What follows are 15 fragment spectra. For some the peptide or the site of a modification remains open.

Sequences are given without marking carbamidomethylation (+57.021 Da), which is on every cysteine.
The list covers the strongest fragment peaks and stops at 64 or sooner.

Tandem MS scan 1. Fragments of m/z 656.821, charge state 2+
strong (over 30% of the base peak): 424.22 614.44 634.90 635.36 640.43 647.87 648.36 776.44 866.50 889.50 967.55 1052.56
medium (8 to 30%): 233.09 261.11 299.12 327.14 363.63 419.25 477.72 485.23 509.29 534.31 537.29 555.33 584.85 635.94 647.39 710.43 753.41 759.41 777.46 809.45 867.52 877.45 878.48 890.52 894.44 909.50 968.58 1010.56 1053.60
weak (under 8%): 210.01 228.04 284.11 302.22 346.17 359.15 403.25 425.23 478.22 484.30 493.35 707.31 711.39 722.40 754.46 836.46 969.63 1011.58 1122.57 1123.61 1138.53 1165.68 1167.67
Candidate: PYYIQGGDMIR (confident, 99%)
Assignments: 233.09 [a2], 261.11 [b2], 419.25 [y3], 424.22 [b3], 425.23 [b3 iso1], 509.29 [a4], 534.31 [y4], 537.29 [b4], 647.39 [b5-H2O], 647.87 [p-H2O 2+], 648.36 [y6], 722.40 [b6], 759.41 [y7-NH3], 776.44 [y7], 777.46 [y7 iso1], 877.45 [b8-NH3], 889.50 [y8], 890.52 [y8 iso1], 894.44 [b8], 1052.56 [y9], 1053.60 [y9 iso1], 1138.53 [b10]

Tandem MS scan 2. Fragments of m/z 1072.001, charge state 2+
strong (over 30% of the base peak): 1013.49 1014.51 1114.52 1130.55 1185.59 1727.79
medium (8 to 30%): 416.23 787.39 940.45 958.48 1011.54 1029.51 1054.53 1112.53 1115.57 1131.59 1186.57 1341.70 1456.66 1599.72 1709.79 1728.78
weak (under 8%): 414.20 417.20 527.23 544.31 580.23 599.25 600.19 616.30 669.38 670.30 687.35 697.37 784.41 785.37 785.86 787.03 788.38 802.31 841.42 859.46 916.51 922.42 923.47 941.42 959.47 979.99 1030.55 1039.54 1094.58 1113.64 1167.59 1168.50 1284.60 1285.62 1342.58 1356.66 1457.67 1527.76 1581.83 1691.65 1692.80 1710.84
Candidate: ALQTSDAN[+0.9840]GVATPEGWQPGDK (confident, 99%)
Assignments: 414.20 [b4], 416.23 [y4], 417.20 [y4 iso1], 527.23 [y5-NH3], 544.31 [y5], 599.25 [b6-NH3], 616.30 [b6], 669.38 [b7-H2O], 687.35 [b7], 784.41 [b8-H2O], 787.39 [y7], 788.38 [y7 iso1], 802.31 [b8], 841.42 [b9-H2O], 859.46 [b9], 916.51 [y8], 940.45 [b10-H2O], 958.48 [b10], 959.47 [b10 iso1], 979.99 [y19 2+], 1011.54 [b11-H2O], 1013.49 [y9], 1014.51 [y9 iso1], 1029.51 [b11], 1030.55 [b11 iso1], 1112.53 [b12-H2O], 1114.52 [y10], 1115.57 [y10 iso1], 1130.55 [b12], 1131.59 [b12 iso1], 1167.59 [y11-H2O], 1185.59 [y11], 1186.57 [y11 iso1], 1284.60 [y12], 1285.62 [y12 iso1], 1341.70 [y13], 1342.58 [y13 iso1], 1356.66 [b14], 1456.66 [y14], 1457.67 [y14 iso1], 1527.76 [y15], 1581.83 [b16-H2O], 1599.72 [b16], 1709.79 [b17-H2O], 1727.79 [b17], 1728.78 [b17 iso1]

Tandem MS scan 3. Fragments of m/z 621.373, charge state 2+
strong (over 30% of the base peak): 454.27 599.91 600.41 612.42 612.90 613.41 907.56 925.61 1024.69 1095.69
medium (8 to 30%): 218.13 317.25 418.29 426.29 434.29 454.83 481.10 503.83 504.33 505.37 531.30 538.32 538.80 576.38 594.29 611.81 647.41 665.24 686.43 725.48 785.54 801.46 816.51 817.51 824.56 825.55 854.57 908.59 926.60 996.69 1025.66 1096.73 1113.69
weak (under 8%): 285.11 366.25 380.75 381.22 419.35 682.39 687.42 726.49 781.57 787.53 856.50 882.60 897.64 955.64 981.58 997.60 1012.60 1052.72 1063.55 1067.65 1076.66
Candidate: [+43.0058]-LLRPAMVTVAK (likely, 75%)
Assignments: 218.13 [y2], 317.25 [y3], 418.29 [y4], 419.35 [y4 iso1], 426.29 [b3], 505.37 [b4-H2O], 576.38 [b5-H2O], 594.29 [b5], 612.42 [p-H2O 2+], 725.48 [b6], 726.49 [b6 iso1], 816.51 [y8], 817.51 [y8 iso1], 824.56 [b7], 825.55 [b7 iso1], 897.64 [a8], 907.56 [b8-H2O], 925.61 [b8], 926.60 [b8 iso1], 955.64 [y9-NH3], 996.69 [a9], 1024.69 [b9], 1025.66 [b9 iso1], 1095.69 [b10], 1096.73 [b10 iso1]

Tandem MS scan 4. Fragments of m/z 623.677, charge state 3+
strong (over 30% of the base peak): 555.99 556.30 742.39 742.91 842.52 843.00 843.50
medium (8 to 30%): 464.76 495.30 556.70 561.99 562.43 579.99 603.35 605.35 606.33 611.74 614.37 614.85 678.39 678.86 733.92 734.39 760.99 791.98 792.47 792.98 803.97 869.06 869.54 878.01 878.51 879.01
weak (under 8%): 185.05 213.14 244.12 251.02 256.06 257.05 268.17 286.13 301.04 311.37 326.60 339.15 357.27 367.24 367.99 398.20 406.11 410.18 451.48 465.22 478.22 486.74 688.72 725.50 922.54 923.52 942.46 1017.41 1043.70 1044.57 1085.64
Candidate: IATVQQ[+0.9840]AIDYISAHLPK (possible, 40%); alternatively IATVQQAIDYISAHLPK at M+1 (unlikely, 25%); alternatively IATVQ[+0.9840]QAIDYISAHLPK (unlikely, 10%)
Assignments for the first candidate: 185.05 [b2], 244.12 [y2], 268.17 [b3-H2O], 286.13 [b3], 326.60 [y6 2+], 339.15 [y3-H2O], 367.24 [b4-H2O], 410.18 [y11 3+], 464.76 [y8 2+], 495.30 [b5-H2O], 562.43 [y15 3+], 605.35 [y11-H2O 2+], 614.37 [y11 2+ or a6], 678.86 [y12 2+], 733.92 [y13-H2O 2+], 742.91 [y13 2+], 792.47 [y14 2+], 842.52 [y15 2+], 869.54 [y16-H2O 2+], 878.51 [y16 2+]

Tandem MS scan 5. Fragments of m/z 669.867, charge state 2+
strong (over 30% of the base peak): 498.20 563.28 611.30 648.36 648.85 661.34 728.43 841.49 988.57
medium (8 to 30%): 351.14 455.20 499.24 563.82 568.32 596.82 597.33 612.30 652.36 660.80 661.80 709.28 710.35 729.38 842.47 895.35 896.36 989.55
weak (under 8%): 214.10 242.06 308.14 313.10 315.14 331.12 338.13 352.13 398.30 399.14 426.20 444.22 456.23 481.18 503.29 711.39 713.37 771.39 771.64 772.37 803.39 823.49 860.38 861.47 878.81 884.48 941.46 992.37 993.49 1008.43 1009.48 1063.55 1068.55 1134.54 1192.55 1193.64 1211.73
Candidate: [+43.0058]-GIHFIPQRAEK (probable, 85%)
Assignments: 214.10 [b2], 351.14 [b3], 352.13 [b3 iso1], 481.18 [b4-NH3], 498.20 [b4], 499.24 [b4 iso1], 503.29 [y4], 563.28 [y9 2+], 596.82 [b10 2+], 611.30 [b5], 661.34 [p-H2O 2+], 728.43 [y6], 729.38 [y6 iso1], 823.49 [y7-H2O], 841.49 [y7], 842.47 [y7 iso1], 988.57 [y8], 989.55 [y8 iso1], 1063.55 [b9], 1192.55 [b10], 1193.64 [b10 iso1]

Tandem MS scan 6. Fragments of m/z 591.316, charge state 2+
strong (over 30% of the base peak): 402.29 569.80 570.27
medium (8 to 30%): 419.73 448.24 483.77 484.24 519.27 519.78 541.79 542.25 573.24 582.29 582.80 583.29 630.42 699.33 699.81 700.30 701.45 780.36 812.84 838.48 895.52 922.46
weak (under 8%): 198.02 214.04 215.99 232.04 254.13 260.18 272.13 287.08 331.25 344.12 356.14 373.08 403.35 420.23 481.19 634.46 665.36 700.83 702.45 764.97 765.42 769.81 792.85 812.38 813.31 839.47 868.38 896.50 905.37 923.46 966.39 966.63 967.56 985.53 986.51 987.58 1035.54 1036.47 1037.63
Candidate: [+43.0058]-TAAGHALDAALK (probable, 85%)
Assignments: 198.02 [b2-H2O], 215.99 [b2], 260.18 [y2], 287.08 [b3], 331.25 [y3], 344.12 [b4], 402.29 [y4], 403.35 [y4 iso1], 419.73 [y8 2+], 448.24 [y9 2+], 481.19 [b5], 483.77 [y10 2+], 519.27 [y11 2+], 582.29 [p-H2O 2+], 630.42 [y6], 665.36 [b7], 701.45 [y7], 702.45 [y7 iso1], 780.36 [b8], 838.48 [y8], 839.47 [y8 iso1], 895.52 [y9], 896.50 [y9 iso1], 922.46 [b10], 923.46 [b10 iso1], 966.63 [y10], 1035.54 [b11], 1036.47 [b11 iso1]

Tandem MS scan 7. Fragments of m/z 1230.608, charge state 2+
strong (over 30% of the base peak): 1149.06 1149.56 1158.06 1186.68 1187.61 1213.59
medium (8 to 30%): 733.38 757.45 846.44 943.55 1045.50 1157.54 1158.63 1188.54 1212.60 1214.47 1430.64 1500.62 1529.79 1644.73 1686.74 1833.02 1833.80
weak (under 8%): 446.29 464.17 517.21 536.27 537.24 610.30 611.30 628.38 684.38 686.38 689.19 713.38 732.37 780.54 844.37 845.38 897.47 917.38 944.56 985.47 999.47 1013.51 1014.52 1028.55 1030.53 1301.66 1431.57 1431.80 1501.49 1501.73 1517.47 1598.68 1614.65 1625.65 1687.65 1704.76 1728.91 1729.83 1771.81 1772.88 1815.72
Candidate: LGYQNLQNVEQQQAITDAAQ[+0.9840]AR (likely, 80%)
Assignments: 446.29 [y4], 517.21 [y5], 733.38 [y7], 846.44 [y8], 917.38 [y9], 1013.51 [b9-NH3], 1028.55 [y10-NH3], 1030.53 [b9], 1045.50 [y10], 1301.66 [y12], 1430.64 [y13], 1431.57 [y13 iso1], 1529.79 [y14], 1614.65 [b14], 1771.81 [y16], 1772.88 [y16 iso1]

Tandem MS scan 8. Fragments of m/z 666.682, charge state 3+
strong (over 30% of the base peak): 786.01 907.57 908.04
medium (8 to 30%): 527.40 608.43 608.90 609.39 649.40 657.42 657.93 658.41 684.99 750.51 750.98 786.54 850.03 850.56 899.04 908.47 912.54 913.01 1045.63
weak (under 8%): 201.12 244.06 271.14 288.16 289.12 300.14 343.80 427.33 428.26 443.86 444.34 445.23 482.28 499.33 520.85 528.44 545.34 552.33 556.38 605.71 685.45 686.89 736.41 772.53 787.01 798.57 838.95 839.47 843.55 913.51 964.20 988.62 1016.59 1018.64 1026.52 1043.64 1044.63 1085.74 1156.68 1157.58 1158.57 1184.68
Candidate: ALDQAMAASVGKNN[+0.9840]VPVSPK (possible, 60%); alternatively ALDQAMAASVGKN[+0.9840]NVPVSPK (unlikely, 35%)
Assignments for the first candidate: 244.06 [y2], 300.14 [b3], 428.26 [b4], 482.28 [b5-NH3], 520.85 [y10 2+], 527.40 [y5], 528.44 [y5 iso1], 608.43 [y6-H2O], 649.40 [y13 2+], 684.99 [y14 2+], 686.89 [b14 2+], 736.41 [b15 2+], 750.51 [y15 2+], 772.53 [b8], 786.01 [y16 2+], 850.03 [y17 2+], 907.57 [y18 2+]

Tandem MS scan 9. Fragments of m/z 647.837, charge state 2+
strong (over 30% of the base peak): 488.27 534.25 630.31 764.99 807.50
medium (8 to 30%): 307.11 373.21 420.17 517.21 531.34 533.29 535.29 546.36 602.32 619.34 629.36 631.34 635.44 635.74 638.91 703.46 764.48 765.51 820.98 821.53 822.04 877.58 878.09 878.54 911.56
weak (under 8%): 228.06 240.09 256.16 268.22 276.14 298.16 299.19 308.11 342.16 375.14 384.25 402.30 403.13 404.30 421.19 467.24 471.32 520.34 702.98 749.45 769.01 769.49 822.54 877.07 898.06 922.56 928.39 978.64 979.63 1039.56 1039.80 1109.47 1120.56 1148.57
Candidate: [+43.0058]-LVQFIYDPEK (probable, 90%)
Assignments: 256.16 [b2], 276.14 [y2], 373.21 [y3], 384.25 [b3], 471.32 [y4-NH3], 488.27 [y4], 520.34 [y8 2+], 531.34 [b4], 638.91 [p-H2O 2+], 764.48 [y6], 807.50 [b6], 911.56 [y7], 922.56 [b7], 1039.56 [y8], 1148.57 [b9]

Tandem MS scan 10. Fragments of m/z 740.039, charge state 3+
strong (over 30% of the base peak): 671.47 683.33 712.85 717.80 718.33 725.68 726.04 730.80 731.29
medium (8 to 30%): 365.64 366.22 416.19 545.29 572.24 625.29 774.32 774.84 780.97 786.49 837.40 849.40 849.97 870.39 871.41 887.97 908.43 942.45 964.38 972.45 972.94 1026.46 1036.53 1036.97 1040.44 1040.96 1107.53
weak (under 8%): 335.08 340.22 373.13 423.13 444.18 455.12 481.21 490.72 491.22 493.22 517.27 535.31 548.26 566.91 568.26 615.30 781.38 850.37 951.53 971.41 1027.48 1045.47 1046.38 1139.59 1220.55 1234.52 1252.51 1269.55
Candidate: [+43.0058]-AYGWHVIPGVDGHDPEAVKK (likely, 80%)
Assignments: 335.08 [b3], 366.22 [y10 3+], 493.22 [a4], 548.26 [y10 2+], 566.91 [y16 3+], 671.47 [y6], 731.29 [y14 2+], 774.32 [b14 2+], 780.97 [y15 2+], 786.49 [y7], 849.40 [y16 2+], 870.39 [b7], 871.41 [b7 iso1], 942.45 [y17 2+], 972.94 [b18 2+], 1036.53 [b19 2+], 1220.55 [b11-H2O]

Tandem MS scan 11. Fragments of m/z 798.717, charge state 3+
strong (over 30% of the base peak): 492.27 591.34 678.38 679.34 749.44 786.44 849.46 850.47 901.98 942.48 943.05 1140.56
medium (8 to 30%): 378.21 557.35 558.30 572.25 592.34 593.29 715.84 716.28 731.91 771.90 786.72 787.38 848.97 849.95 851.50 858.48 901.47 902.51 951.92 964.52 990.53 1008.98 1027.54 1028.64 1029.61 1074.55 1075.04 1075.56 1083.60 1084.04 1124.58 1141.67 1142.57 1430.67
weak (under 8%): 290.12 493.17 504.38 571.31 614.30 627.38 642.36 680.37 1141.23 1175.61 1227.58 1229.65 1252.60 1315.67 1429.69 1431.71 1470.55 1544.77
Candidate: LCNIPCSALLSSDITASVNCAK (confident, 99%)
Assignments: 378.21 [y3], 492.27 [y4], 493.17 [y4 iso1], 591.34 [y5], 592.34 [y5 iso1], 678.38 [y6], 679.34 [y6 iso1], 716.28 [b13 2+], 749.44 [y7], 850.47 [y8], 851.50 [y8 iso1], 902.51 [b17 2+], 943.05 [b18-H2O 2+], 951.92 [b18 2+], 1008.98 [b19 2+], 1124.58 [b21 2+ or b10-H2O], 1140.56 [y21 2+], 1229.65 [b11], 1252.60 [y12], 1431.71 [b13], 1544.77 [b14]

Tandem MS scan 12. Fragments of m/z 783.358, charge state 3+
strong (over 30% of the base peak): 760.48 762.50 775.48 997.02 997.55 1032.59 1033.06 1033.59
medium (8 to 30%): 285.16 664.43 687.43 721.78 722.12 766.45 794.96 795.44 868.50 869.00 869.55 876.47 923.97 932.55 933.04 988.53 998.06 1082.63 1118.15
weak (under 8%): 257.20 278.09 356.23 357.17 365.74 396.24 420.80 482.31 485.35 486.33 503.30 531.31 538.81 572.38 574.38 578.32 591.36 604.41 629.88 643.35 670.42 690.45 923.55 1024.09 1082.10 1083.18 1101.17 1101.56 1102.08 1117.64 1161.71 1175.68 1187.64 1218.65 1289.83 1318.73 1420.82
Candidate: [+43.0058]-AAVAEQFGSADAWHEDLMSAAK (probable, 85%)
Assignments: 257.20 [a3], 285.16 [b3], 356.23 [b4], 357.17 [b4 iso1], 485.35 [b5], 486.33 [b5 iso1], 572.38 [b12-H2O 2+], 629.88 [y11 2+], 687.43 [y12 2+], 721.78 [y20 3+], 760.48 [b7], 766.45 [y14 2+], 794.96 [y15 2+], 868.50 [y16 2+], 876.47 [a9], 923.55 [y17-H2O 2+], 932.55 [y17 2+], 997.02 [y18 2+], 1032.59 [y19 2+], 1082.10 [y20 2+], 1101.56 [b21 2+], 1117.64 [y21 2+], 1161.71 [b12], 1187.64 [y10]

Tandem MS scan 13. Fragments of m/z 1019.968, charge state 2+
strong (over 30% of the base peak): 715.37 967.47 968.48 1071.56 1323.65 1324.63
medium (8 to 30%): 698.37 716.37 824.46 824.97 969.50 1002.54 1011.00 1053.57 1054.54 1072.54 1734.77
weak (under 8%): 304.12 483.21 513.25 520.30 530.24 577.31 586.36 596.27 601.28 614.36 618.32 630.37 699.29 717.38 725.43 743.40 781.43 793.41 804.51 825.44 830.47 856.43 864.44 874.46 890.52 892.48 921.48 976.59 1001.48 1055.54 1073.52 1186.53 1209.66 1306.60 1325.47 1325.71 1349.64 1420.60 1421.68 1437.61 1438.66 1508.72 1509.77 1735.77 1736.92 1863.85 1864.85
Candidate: FGGEARAYDQIDNAPEER at M+1 (confident, 99%)
Assignments: 304.12 [y2], 513.25 [y4-NH3], 530.24 [y4], 618.32 [b6], 698.37 [y6-NH3], 699.29 [y6-NH3 iso1], 715.37 [y6], 716.37 [y6 iso1], 824.46 [a8 or y14 2+], 830.47 [y7], 967.47 [b9], 968.48 [b9 iso1], 1053.57 [y9-H2O], 1054.54 [y9-NH3], 1055.54 [y9-NH3 iso1], 1071.56 [y9], 1072.54 [y9 iso1], 1186.53 [y10], 1306.60 [b12-NH3], 1323.65 [b12], 1324.63 [b12 iso1], 1349.64 [y11], 1437.61 [b13], 1438.66 [b13 iso1], 1508.72 [b14], 1509.77 [b14 iso1], 1734.77 [b16], 1735.77 [b16 iso1], 1863.85 [b17], 1864.85 [b17 iso1]

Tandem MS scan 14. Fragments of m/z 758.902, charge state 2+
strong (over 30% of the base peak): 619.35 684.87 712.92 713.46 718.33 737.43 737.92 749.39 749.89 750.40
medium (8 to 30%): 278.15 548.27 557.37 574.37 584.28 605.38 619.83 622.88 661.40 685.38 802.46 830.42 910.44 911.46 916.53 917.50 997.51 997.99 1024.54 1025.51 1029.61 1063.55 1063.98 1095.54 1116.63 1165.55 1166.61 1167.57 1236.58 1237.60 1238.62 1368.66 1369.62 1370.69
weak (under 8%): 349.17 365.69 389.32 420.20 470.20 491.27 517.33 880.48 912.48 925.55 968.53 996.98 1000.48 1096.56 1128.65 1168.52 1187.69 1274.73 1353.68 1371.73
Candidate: LESASLNDLGQAK[+43.0058]K (probable, 90%)
Assignments: 389.32 [y3], 470.20 [b5-H2O], 517.33 [y4], 557.37 [y5-NH3], 574.37 [y5], 749.89 [p-H2O 2+], 802.46 [y7], 830.42 [b8], 916.53 [y8], 917.50 [y8 iso1], 925.55 [b9-H2O], 1000.48 [b10], 1029.61 [y9], 1116.63 [y10], 1128.65 [b11], 1187.69 [y11], 1274.73 [y12], 1353.68 [b13-NH3], 1370.69 [b13], 1371.73 [b13 iso1]

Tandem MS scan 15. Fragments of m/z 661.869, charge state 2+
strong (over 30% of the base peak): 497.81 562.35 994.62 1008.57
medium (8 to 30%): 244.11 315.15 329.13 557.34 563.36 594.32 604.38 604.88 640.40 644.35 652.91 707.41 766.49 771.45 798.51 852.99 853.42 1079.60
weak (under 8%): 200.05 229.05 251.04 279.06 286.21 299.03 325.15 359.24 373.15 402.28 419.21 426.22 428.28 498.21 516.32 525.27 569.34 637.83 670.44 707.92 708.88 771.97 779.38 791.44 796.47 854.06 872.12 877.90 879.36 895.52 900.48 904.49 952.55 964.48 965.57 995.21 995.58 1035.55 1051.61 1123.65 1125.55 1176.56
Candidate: [+43.0058]-GVEPVQLEIAPK (probable, 90%)
Assignments: 200.05 [b2], 244.11 [y2], 315.15 [y3], 329.13 [b3], 426.22 [b4], 428.28 [y4], 497.81 [y9 2+], 525.27 [b5], 557.34 [y5], 562.35 [y10 2+], 652.91 [p-H2O 2+], 670.44 [y6], 766.49 [b7], 798.51 [y7], 895.52 [b8], 994.62 [y9], 1008.57 [b9], 1079.60 [b10], 1123.65 [y10], 1176.56 [b11]

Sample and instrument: The specimen is from Acidithiobacillus caldus. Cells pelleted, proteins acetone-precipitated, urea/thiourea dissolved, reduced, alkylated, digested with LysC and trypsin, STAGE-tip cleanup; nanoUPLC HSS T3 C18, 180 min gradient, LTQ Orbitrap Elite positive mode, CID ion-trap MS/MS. Enzymatic digestion was performed using trypsin. Acquisition was done on LTQ Orbitrap Elite. MS2 resolution: low (0.5 m/z tolerance).